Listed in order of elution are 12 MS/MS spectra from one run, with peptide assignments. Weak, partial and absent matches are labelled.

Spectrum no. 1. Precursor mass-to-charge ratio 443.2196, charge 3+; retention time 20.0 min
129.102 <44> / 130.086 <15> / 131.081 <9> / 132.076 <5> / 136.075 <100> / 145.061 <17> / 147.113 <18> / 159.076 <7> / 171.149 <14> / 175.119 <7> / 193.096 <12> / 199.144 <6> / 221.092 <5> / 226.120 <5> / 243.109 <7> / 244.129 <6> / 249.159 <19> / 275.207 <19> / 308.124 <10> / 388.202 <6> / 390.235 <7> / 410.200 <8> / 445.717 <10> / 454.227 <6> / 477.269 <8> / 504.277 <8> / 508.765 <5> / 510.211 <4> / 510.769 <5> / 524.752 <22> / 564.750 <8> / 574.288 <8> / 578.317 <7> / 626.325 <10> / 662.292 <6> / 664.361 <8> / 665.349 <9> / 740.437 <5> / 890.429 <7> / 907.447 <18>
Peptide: SGYINQSTSN[Deamidated]KK (99%)
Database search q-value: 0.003 | Source protein: Small ribosomal subunit protein uS4c (rps4, P06358)
Fragment annotation:
m/z 129.10: y1-H2O
m/z 130.09: y1-NH3
m/z 136.08: immonium Y
m/z 145.06: b2
m/z 147.11: y1
m/z 193.10: internal GY-CO
m/z 221.09: internal GY
m/z 243.11: internal NQ
m/z 244.13: internal N[Deamidated]K
m/z 275.21: y2
m/z 308.12: b3
m/z 388.20: y7-H2O^2+
m/z 390.24: y3
m/z 445.72: y8-NH3^2+
m/z 454.23: y8^2+
m/z 477.27: y4
m/z 510.77: y9^2+
m/z 578.32: y5
m/z 665.35: y6
m/z 890.43: y8-NH3
m/z 907.45: y8

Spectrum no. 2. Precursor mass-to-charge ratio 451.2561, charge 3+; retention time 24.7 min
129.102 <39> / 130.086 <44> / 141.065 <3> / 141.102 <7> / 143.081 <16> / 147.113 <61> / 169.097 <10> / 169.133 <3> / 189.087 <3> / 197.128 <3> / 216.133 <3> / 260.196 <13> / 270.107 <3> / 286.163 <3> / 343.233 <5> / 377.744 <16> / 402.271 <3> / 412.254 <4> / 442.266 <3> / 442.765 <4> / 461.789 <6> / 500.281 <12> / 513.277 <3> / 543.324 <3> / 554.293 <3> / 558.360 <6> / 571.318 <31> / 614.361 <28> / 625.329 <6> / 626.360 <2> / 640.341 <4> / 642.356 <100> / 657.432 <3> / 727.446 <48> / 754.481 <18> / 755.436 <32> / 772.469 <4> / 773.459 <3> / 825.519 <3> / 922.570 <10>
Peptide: AAASEPAPVSKPVK (99%)
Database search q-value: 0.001 | Source protein: ADP,ATP carrier protein (AXG93_3491s1200, A0A176VMV4) | Cleavage: one end was not made by the enzyme
Fragment annotation:
m/z 129.10: y1-H2O
m/z 130.09: y1-NH3
m/z 143.08: b2
m/z 147.11: y1
m/z 343.23: y3
m/z 377.74: y7^2+
m/z 412.25: internal PVSK
m/z 461.79: y9^2+
m/z 558.36: y5
m/z 657.43: y6
m/z 754.48: y7
m/z 825.52: y8
m/z 922.57: y9

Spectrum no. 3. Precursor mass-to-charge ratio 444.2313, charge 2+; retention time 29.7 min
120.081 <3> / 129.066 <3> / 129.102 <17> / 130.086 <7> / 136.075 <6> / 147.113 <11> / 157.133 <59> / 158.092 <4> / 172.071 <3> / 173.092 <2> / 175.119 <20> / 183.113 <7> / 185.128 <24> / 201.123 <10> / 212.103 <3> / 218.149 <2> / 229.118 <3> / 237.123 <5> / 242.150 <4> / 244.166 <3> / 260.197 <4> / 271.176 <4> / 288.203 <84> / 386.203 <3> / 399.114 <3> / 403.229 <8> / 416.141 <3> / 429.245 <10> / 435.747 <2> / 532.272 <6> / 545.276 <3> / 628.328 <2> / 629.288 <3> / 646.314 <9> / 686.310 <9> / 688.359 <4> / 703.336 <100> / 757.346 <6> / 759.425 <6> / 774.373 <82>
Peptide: LAGNEDIR (99%)
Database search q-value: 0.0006 | Source protein: CUE domain-containing protein (AXG93_1420s1070, A0A176VWQ8) | Cleavage: one end was not made by the enzyme
Fragment annotation:
m/z 129.07: internal AG
m/z 157.13: a2
m/z 158.09: y1-NH3
m/z 172.07: internal GN
m/z 175.12: y1
m/z 185.13: b2
m/z 201.12: internal DI-CO
m/z 229.12: internal DI
m/z 242.15: b3
m/z 271.18: y2-NH3
m/z 288.20: y2
m/z 386.20: y3-NH3
m/z 403.23: y3
m/z 416.14: internal GNED
m/z 532.27: y4
m/z 629.29: y5-NH3
m/z 646.31: y5
m/z 686.31: y6-NH3
m/z 703.34: y6
m/z 757.35: y7-NH3
m/z 774.37: y7

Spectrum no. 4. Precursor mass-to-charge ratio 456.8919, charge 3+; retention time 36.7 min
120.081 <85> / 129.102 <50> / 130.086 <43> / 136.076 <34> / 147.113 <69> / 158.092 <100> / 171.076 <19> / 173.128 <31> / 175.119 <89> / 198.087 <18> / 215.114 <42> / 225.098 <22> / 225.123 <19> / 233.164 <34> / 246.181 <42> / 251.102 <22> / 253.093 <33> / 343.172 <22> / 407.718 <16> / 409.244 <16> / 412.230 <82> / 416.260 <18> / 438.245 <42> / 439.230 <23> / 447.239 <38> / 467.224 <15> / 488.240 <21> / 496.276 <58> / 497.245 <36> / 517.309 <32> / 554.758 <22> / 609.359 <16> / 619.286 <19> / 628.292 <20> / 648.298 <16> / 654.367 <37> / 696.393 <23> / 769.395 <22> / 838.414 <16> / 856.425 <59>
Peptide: LFDHSDHTLQR (99%)
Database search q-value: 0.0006 | Source protein: Uncharacterized protein (AXG93_399s1250, A0A176WL04) | Cleavage: one end was not made by the enzyme
Fragment annotation:
m/z 120.08: immonium F
m/z 158.09: y1-NH3
m/z 175.12: y1
m/z 225.10: internal HS
m/z 233.16: a2
m/z 253.09: internal DH
m/z 416.26: y3
m/z 467.22: internal DHTL
m/z 488.24: y8-H2O^2+
m/z 497.25: y8^2+
m/z 517.31: y4
m/z 554.76: y9^2+
m/z 619.29: y10-H2O^2+
m/z 628.29: y10^2+
m/z 654.37: y5
m/z 769.40: y6
m/z 838.41: y7-H2O
m/z 856.43: y7

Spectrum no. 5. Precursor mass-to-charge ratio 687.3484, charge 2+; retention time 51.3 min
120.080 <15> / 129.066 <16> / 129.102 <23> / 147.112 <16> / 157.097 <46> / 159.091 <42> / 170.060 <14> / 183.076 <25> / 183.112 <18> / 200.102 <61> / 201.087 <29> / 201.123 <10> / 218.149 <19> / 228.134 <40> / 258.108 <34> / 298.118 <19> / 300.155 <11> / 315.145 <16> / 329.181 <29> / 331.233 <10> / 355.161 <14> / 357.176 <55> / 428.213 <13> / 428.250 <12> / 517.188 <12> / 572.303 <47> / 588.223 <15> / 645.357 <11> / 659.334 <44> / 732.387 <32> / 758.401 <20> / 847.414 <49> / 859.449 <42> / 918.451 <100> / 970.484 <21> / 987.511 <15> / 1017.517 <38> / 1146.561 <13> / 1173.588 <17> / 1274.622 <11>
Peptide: VGAEVADSANEIAK (99%)
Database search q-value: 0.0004 | Source protein: Uncharacterized protein (AXG93_773s1860, A0A176WCI0) | Cleavage: one end was not made by the enzyme
Fragment annotation:
m/z 129.07: internal GA
m/z 129.10: a2
m/z 147.11: y1
m/z 157.10: b2
m/z 183.08: internal AE-H2O
m/z 201.09: internal AE
m/z 201.12: y2-NH3
m/z 218.15: y2
m/z 228.13: b3
m/z 258.11: internal GAE
m/z 300.16: internal AEV
m/z 329.18: a4
m/z 331.23: y3
m/z 357.18: b4
m/z 428.21: internal ANEI
m/z 645.36: y6
m/z 732.39: y7
m/z 847.41: y8
m/z 918.45: y9
m/z 1017.52: y10
m/z 1146.56: y11
m/z 1274.62: y13

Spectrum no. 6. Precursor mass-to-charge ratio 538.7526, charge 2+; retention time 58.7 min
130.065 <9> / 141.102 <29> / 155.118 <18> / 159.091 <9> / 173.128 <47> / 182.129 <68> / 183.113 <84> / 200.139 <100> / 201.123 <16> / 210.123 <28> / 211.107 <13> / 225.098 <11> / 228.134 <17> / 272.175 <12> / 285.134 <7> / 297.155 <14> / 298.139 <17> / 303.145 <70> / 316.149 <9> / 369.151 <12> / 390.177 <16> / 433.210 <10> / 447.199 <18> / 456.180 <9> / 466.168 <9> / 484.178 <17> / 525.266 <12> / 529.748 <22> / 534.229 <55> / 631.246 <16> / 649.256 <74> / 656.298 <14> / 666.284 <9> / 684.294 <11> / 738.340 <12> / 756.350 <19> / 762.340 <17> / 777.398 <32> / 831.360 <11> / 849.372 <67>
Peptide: QVSLDE[Dehydrated]M[Oxidation]EK (40%) or QVSLDEM[Oxidation]E[Dehydrated]K (40%) or QVSLD[Dehydrated]EM[Oxidation]EK (5%)
The doubt is over which residue is modified.
Fragment annotation (top candidate):
m/z 173.13: internal SL-CO
m/z 183.11: internal SL-H2O
m/z 200.14: a2
m/z 201.12: internal SL
m/z 210.12: b2-H2O
m/z 211.11: b2-NH3
m/z 228.13: b2
m/z 297.16: b3-H2O
m/z 298.14: b3-NH3
m/z 525.27: b5-H2O
m/z 529.75: prec-H2O^2+
m/z 534.23: y4
m/z 631.25: y5-H2O
m/z 649.26: y5
m/z 762.34: y6
m/z 831.36: y7-H2O
m/z 849.37: y7

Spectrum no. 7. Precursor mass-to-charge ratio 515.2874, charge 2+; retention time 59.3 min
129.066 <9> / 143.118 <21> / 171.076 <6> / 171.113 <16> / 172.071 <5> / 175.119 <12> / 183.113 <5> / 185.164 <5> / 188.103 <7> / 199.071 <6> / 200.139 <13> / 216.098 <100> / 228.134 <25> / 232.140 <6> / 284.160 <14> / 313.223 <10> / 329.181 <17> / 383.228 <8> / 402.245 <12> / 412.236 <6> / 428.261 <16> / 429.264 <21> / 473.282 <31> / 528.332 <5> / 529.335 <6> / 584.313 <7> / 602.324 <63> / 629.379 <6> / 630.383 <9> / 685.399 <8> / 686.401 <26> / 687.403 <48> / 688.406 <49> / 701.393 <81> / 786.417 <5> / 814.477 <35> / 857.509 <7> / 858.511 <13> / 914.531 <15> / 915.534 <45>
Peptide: TNIVEAGLGR (99%)
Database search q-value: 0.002 | Source protein: Ribonuclease (AXG93_1027s1120, A0A176W327) | Cleavage: one end was not made by the enzyme
Fragment annotation:
m/z 129.07: internal AG
m/z 143.12: internal GL-CO
m/z 171.11: internal GL
m/z 175.12: y1
m/z 188.10: a2
m/z 199.07: b2-NH3
m/z 200.14: internal NI-CO
m/z 216.10: b2
m/z 228.13: internal NI
m/z 232.14: y2
m/z 329.18: b3
m/z 402.25: y4
m/z 473.28: y5
m/z 584.31: y6-H2O
m/z 602.32: y6
m/z 701.39: y7
m/z 814.48: y8

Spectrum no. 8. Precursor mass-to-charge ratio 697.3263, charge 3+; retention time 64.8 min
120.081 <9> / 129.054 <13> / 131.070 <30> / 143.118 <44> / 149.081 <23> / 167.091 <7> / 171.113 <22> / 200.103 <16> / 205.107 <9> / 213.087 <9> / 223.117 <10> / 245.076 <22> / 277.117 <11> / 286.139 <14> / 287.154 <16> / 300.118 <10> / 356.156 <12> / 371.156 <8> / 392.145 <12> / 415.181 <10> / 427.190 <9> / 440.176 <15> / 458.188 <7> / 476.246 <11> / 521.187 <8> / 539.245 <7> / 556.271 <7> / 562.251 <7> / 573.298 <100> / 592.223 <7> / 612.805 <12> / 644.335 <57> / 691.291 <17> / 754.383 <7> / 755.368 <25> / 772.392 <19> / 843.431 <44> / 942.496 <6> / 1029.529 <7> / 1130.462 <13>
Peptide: AVDEFEPDSASVAQAPSGNAK (99%)
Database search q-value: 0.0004 | Cleavage: one end was not made by the enzyme
Fragment annotation:
m/z 120.08: immonium F
m/z 143.12: a2
m/z 171.11: b2
m/z 200.10: internal AQ
m/z 213.09: internal PD
m/z 245.08: internal DE
m/z 277.12: internal EF
m/z 286.14: b3
m/z 287.15: y6^2+
m/z 300.12: internal PDS
m/z 356.16: internal PSGN
m/z 371.16: internal PDSA
m/z 392.15: internal DEF
m/z 415.18: b4
m/z 427.19: internal PSGNA
m/z 458.19: internal PDSAS
m/z 476.25: y5
m/z 521.19: internal DEFE
m/z 556.27: y6-NH3
m/z 562.25: b5
m/z 573.30: y6
m/z 644.34: y7
m/z 691.29: b6
m/z 754.38: y8-H2O
m/z 755.37: y8-NH3
m/z 772.39: y8
m/z 843.43: y9
m/z 942.50: y10
m/z 1029.53: y11
m/z 1130.46: b11-H2O

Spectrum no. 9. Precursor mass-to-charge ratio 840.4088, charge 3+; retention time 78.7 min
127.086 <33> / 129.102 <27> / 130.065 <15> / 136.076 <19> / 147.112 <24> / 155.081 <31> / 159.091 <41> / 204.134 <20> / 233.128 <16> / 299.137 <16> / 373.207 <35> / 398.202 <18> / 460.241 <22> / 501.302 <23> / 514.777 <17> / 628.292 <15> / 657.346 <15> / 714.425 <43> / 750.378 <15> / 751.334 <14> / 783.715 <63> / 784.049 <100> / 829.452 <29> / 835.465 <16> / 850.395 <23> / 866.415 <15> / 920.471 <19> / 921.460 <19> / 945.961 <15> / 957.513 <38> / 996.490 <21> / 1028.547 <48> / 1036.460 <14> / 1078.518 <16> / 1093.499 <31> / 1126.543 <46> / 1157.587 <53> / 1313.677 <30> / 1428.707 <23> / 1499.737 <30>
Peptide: LGPPYTYEVADGVEAQDGRPSIGK (90%)
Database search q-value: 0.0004
Fragment annotation:
m/z 127.09: internal GP-CO
m/z 129.10: y1-H2O
m/z 136.08: immonium Y
m/z 147.11: y1
m/z 155.08: internal GP
m/z 204.13: y2
m/z 501.30: y5
m/z 514.78: y10^2+
m/z 657.35: y13^2+
m/z 714.43: y7
m/z 750.38: y15^2+
m/z 751.33: internal PPYTYE
m/z 783.72: y22^3+
m/z 784.05: y22^3+ 13C
m/z 829.45: y8
m/z 945.96: y18^2+
m/z 957.51: y9
m/z 996.49: y19^2+
m/z 1028.55: y10
m/z 1093.50: b21-NH3^2+
m/z 1126.54: y21^2+
m/z 1157.59: y11
m/z 1313.68: y13
m/z 1428.71: y14
m/z 1499.74: y15

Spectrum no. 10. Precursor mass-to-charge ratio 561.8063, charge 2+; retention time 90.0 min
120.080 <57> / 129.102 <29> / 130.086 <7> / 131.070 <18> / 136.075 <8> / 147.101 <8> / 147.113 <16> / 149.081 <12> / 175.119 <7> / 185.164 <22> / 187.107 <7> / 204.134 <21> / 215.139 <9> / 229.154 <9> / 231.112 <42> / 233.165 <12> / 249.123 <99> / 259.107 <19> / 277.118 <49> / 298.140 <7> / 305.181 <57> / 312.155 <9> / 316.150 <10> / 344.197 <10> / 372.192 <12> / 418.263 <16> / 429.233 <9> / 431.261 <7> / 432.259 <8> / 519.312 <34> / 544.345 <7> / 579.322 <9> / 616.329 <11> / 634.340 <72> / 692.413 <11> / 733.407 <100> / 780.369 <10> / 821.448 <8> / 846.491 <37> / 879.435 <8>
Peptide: EFIVDTLTGK (99%)
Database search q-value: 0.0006 | Source protein: Methylcrotonoyl-CoA carboxylase subunit alpha, mitochondrial (AXG93_3437s1140, A0A176W0T2) | Cleavage: one end was not made by the enzyme
Fragment annotation:
m/z 120.08: immonium F
m/z 129.10: y1-H2O
m/z 130.09: y1-NH3
m/z 147.11: y1
m/z 187.11: y2-NH3
m/z 204.13: y2
m/z 215.14: internal TL
m/z 249.12: a2
m/z 259.11: b2-H2O
m/z 277.12: b2
m/z 298.14: internal VDT-H2O
m/z 305.18: y3
m/z 316.15: internal VDT
m/z 372.19: b3-H2O
m/z 418.26: y4
m/z 429.23: internal IVDT
m/z 519.31: y5
m/z 616.33: y6-H2O
m/z 634.34: y6
m/z 733.41: y7
m/z 846.49: y8

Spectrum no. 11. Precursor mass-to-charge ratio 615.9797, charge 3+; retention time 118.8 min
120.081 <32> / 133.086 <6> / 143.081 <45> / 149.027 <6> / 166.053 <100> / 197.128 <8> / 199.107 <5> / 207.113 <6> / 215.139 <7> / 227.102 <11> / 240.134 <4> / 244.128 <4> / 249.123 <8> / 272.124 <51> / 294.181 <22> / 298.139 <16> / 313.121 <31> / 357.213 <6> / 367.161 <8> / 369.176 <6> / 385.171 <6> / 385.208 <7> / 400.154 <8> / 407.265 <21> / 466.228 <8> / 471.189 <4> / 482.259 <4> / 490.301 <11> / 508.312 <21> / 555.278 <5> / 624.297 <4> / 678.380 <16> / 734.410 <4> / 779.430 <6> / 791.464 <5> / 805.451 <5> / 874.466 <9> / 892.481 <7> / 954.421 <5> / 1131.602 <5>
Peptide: AAEIPPVLTPEASVASFM[Oxidation] (99%)
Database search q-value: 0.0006 | Source protein: Biotin carboxyl carrier protein of acetyl-CoA carboxylase (AXG93_3932s1090, A0A176VKB0) | Cleavage: one end was not made by the enzyme
Fragment annotation:
m/z 120.08: immonium F
m/z 143.08: b2
m/z 166.05: y1
m/z 197.13: internal PV
m/z 199.11: internal TP
m/z 215.14: internal LT
m/z 227.10: internal PE
m/z 244.13: a3
m/z 249.12: y2-CH4SO
m/z 272.12: b3
m/z 294.18: internal PPV
m/z 298.14: internal PEA
m/z 313.12: y2
m/z 357.21: a4
m/z 385.17: internal PEAS
m/z 385.21: b4
m/z 400.15: y3
m/z 407.27: internal IPPV
m/z 471.19: y4
m/z 482.26: b5
m/z 508.31: internal PPVLT
m/z 555.28: internal PEASVA
m/z 678.38: b7
m/z 791.46: b8
m/z 954.42: y9

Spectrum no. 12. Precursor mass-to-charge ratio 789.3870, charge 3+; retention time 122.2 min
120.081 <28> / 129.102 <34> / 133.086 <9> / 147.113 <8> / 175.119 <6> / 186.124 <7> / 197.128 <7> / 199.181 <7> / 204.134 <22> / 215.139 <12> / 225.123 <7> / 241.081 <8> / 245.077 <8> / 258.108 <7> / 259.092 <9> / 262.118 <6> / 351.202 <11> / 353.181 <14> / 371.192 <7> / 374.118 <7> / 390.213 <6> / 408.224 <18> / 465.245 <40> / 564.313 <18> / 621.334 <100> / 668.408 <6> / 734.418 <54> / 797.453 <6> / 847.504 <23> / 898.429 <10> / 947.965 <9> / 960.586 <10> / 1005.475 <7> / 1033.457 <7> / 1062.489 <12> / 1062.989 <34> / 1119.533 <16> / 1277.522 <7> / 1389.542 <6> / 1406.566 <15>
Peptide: ELQEGTNNFDEELLLGVGGFGK (99%)
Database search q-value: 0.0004 | Cleavage: one end was not made by the enzyme
Fragment annotation:
m/z 120.08: immonium F
m/z 129.10: y1-H2O
m/z 147.11: y1
m/z 186.12: y2-H2O
m/z 204.13: y2
m/z 215.14: a2
m/z 225.12: b2-H2O
m/z 241.08: internal EE-H2O
m/z 245.08: internal DE
m/z 258.11: internal QE
m/z 259.09: internal EE
m/z 262.12: internal NF
m/z 351.20: y3
m/z 353.18: b3-H2O
m/z 371.19: b3
m/z 374.12: internal DEE
m/z 390.21: y4-H2O
m/z 408.22: y4
m/z 465.25: y5
m/z 564.31: y6
m/z 621.33: y7
m/z 734.42: y8
m/z 847.50: y9
m/z 960.59: y10
m/z 1033.46: b9
m/z 1277.52: b11
m/z 1389.54: b12-NH3
m/z 1406.57: b12

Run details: The sample was taken from Marchantia polymorpha. Protein cleavage by trypsin. How were the spectra acquired? On Orbitrap Exploris 480, using HCD.